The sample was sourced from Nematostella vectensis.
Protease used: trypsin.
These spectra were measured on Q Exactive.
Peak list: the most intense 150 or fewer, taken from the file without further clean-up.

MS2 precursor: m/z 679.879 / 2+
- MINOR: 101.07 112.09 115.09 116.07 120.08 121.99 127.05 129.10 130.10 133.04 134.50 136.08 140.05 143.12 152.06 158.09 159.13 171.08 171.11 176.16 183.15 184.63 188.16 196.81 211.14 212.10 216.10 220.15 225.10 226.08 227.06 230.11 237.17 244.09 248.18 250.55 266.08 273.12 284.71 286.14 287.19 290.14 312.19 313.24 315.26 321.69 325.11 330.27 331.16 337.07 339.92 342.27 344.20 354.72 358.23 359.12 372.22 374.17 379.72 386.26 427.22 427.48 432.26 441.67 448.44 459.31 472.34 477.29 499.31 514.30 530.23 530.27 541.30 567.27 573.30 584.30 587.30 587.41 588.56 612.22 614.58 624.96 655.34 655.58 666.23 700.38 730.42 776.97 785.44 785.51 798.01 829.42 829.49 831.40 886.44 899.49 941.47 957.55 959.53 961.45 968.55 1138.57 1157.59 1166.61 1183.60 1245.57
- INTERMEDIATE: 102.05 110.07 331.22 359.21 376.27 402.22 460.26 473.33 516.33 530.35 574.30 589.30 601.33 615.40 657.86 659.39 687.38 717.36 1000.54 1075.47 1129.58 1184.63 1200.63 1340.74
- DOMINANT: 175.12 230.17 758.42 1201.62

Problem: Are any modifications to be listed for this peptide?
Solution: Yes. Reportable: a TMT 6/10/11-plex tag on the N-terminus.

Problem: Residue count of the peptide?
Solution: Its length is 10 residues.

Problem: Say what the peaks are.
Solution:
175.12	y1
290.14	y2
601.33	y5
785.44	y7
899.49	y8
1000.54	y9
359.21	b1
460.26	b2
574.30	b3
687.38	b4
758.42	b5
968.55	b7
1184.63	b9
158.09	y1-NH3
273.12	y2-NH3
374.17	y3-NH3
584.30	y5-NH3
655.34	y6-NH3
1166.61	b9-H2O
331.22	a1
432.26	a2
659.39	a4
312.19	int PLT
427.22	int PLTD
102.05	immonium E
112.09	immonium R-NH3
230.17	whole tag

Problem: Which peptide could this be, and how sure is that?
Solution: [TMT6plex]-ETNLAPLTDR (99%)

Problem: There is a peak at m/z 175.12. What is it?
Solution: The peak at m/z 175.12 is the ion y1, which here means the last residue (R), charge 1+.

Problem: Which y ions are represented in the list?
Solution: y1, y2, y5, y7, y8 and y9.

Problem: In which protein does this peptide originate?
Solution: Conserved oligomeric Golgi complex subunit 3 (NEMVEDRAFT_v1g243055, A7S5S8), residues 24 to 33.

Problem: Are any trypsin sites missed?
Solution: None present.